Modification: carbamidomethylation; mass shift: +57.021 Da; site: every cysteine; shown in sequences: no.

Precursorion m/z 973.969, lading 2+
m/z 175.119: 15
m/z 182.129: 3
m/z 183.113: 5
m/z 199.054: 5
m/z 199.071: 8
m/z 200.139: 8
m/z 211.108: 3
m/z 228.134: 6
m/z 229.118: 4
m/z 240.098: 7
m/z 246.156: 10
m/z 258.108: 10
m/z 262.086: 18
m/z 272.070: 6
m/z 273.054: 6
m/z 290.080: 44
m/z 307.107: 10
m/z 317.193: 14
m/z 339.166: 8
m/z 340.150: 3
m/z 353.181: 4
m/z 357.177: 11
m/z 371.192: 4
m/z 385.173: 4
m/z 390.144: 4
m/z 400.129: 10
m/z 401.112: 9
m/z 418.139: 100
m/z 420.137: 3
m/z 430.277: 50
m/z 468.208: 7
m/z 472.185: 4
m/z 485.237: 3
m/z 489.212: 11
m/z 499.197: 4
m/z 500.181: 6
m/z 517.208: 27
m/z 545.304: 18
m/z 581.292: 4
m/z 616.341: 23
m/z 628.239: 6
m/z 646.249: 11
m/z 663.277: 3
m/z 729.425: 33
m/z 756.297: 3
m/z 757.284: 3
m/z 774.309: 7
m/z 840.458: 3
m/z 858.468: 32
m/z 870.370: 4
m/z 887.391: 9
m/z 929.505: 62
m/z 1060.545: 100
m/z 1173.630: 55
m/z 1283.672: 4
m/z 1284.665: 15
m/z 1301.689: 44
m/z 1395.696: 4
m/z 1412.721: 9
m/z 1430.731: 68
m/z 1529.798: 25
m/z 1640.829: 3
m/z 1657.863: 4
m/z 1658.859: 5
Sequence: CEQVEQLMAELADLAAR
Match probability: 99%
Competing matches: nothing close
Formula: C80H135N23O29S2
Intensity explained: 93%
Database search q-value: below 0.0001
Measured neutral mass: 1945.923 Da
Stretches of unproven order: C1-E2
Annotated peaks: {"418.139": "b3", "1060.545": "y10", "1430.731": "y13", "929.505": "y9", "1173.630": "y11", "430.277": "y4", "1301.689": "y12", "290.080": "b2", "729.425": "y7", "858.468": "y8", "517.208": "b4", "1529.798": "y14", "616.341": "y6", "545.304": "y5", "262.086": "a2", "175.119": "y1", "1284.665": "y12-NH3", "317.193": "y3", "357.177": "EQV internal", "646.249": "b5", "489.212": "a4", "246.156": "y2", "258.108": "EQ internal", "400.129": "b3-H2O", "887.391": "b7", "401.112": "b3-NH3", "1412.721": "y13-H2O", "200.139": "QV-CO internal", "339.166": "EQV-H2O internal", "240.098": "EQ-H2O internal", "774.309": "b6", "500.181": "b4-NH3", "228.134": "QV internal", "272.070": "b2-H2O", "628.239": "b5-H2O", "1658.859": "y15 isotope", "499.197": "b4-H2O", "870.370": "b7-NH3", "1283.672": "y12-H2O", "353.181": "EQL-H2O internal", "371.192": "EQL internal", "229.118": "VE internal", "390.144": "a3", "1657.863": "y15", "211.108": "VE-H2O internal", "1640.829": "y15-NH3", "756.297": "b6-H2O", "485.237": "QVEQ internal", "757.284": "b6-NH3", "840.458": "y8-H2O"}

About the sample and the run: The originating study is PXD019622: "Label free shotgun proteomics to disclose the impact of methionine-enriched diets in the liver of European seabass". Sample origin: Dicentrarchus labrax. The sample: material: liver; time: 85 days of feeding. Protease: trypsin. Analysis was carried out on Q Exactive.